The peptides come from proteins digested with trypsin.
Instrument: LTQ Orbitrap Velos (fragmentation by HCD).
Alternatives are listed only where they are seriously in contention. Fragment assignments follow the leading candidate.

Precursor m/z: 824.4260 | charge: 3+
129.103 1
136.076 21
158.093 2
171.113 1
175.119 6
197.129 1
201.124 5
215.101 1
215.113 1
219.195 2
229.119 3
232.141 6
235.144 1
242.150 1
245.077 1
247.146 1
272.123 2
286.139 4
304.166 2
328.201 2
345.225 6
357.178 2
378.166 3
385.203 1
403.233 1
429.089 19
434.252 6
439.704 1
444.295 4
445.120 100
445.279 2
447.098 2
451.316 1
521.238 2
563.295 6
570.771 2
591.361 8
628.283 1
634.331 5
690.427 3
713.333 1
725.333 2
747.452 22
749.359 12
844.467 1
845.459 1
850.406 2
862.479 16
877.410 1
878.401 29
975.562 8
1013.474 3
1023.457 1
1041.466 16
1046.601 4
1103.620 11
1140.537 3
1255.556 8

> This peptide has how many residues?
Residues: 20.

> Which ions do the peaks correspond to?
y1: 175.12
y2: 232.14
y3: 345.23
y4: 444.30
y5: 591.36
y6: 690.43
y7: 747.45
y8: 862.48
y9: 975.56
y10: 1046.60
y11: 1103.62
b1: 434.25
b2: 563.30
b3: 634.33
b4: 749.36
b5: 878.40
b6: 1041.47
b7: 1140.54
b8: 1255.56
y1-17: 158.09
y2-17: 215.11
y3-17: 328.20
y8-17: 845.46
b6-18: 1023.46
a5: 850.41
a6: 1013.47
int. IG: 171.11
int. DI-28: 201.12
int. VD: 215.10
int. DI: 229.12
int. IGA: 242.15
int. DE: 245.08
int. VF: 247.15
int. N[+0.9840]GV: 272.12
int. DIG: 286.14
int. GVF: 304.17
int. DIGA: 357.18
int. YVD: 378.17
int. VDIG: 385.20
int. GVFV: 403.23
Y immonium: 136.08

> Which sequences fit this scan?
[+304.2054]-EEADEYVDIGALN[+0.9840]GVFVLGR
Estimated probability: 99%
Lower-ranked matches: none